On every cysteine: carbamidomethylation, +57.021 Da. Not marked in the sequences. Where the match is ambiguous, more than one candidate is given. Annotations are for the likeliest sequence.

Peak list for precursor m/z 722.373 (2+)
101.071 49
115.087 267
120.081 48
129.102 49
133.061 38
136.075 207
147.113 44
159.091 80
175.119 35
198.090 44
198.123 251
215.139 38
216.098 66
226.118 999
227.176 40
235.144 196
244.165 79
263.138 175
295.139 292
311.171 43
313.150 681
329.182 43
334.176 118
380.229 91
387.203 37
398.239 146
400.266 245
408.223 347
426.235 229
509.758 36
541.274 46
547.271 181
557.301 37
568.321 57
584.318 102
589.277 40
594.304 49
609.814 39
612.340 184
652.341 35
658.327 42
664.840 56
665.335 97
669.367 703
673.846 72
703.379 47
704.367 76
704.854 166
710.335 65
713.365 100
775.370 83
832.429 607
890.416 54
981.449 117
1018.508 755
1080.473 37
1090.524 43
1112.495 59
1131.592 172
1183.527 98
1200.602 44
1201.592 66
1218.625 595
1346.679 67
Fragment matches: 147.113 = y1 | 244.165 = y2 | 400.266 = y3 | 612.340 = y5 | 669.367 = y6 | 832.429 = y7 | 1018.508 = y8 | 509.758 = y8 2+ | 1131.592 = y9 | 1218.625 = y10 | 609.814 = y10 2+ | 1346.679 = y11 | 673.846 = y11 2+ | 226.118 = b2 | 313.150 = b3 | 426.235 = b4 | 775.370 = b6 | 129.102 = y1-H2O | 652.341 = y6-NH3 | 1201.592 = y10-NH3 | 664.840 = y11-H2O 2+ | 665.335 = y11-NH3 2+ | 295.139 = b3-H2O | 408.223 = b4-H2O | 594.304 = b5-H2O | 198.123 = a2 | 398.239 = a4 | 713.365 = precursor-H2O 2+ | 216.098 = int(QS) | 311.171 = int(QSI-H2O) | 329.182 = int(QSI) | 387.203 = int(SIW) | 101.071 = imm Q | 136.075 = imm Y | 159.091 = imm W
Putative IDs:
1) PQSIWYGPDRPK (99%)
Mods: none
Molecular formula: C67H98N18O18
Calculated monoisotopic mass: 1442.7306 Da
Explained intensity: 76%
Bonds covered: 10 of 11
Observed mass: 1442.731 Da
Residues whose order the peaks leave open: P8-D9

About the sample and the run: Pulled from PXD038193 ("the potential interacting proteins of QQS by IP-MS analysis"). The sample analysed here came from Arabidopsis thaliana. The sample: material: anthers; time: flower stage 12-15; genotype: QQS overexpression (35S:QQS-GFP); extract: anti-GFP immunoprecipitation. The peptides come from proteins digested with trypsin. Note that the data were acquired on LTQ with HCD fragmentation.